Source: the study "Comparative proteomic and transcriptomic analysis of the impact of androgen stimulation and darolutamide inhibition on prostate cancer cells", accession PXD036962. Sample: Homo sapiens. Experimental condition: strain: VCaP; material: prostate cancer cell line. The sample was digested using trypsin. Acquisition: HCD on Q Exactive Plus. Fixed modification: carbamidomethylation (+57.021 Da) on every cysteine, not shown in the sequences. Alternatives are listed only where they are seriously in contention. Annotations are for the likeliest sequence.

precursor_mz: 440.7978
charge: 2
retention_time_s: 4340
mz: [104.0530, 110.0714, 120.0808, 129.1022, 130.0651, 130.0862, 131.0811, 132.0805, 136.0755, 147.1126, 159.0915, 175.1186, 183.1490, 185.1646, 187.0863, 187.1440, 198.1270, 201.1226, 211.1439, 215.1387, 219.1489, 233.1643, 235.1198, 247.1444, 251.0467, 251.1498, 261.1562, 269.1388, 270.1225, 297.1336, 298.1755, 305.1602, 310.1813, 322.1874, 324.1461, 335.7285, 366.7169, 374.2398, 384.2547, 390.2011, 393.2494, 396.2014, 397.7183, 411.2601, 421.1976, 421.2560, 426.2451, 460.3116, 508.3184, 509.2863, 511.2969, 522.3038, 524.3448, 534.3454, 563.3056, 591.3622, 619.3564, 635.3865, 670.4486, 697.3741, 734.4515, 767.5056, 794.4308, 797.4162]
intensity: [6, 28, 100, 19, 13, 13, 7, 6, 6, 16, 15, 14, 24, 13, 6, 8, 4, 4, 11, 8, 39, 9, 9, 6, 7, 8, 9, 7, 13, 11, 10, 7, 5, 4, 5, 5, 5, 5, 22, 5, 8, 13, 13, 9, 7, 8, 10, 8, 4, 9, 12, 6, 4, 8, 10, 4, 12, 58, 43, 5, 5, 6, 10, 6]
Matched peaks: 129.10 (y1-H2O), 130.09 (y1-NH3), 147.11 (y1), 183.15 (a2), 211.14 (b2), 335.73 (y6++), 384.25 (y7++), 460.31 (y4), 670.45 (y6), 767.51 (y7)
Leading candidate: LPLPVTIK
Posterior probability: 0.55
Competing matches: anything else [0.45]
Observed mass: 879.581 Da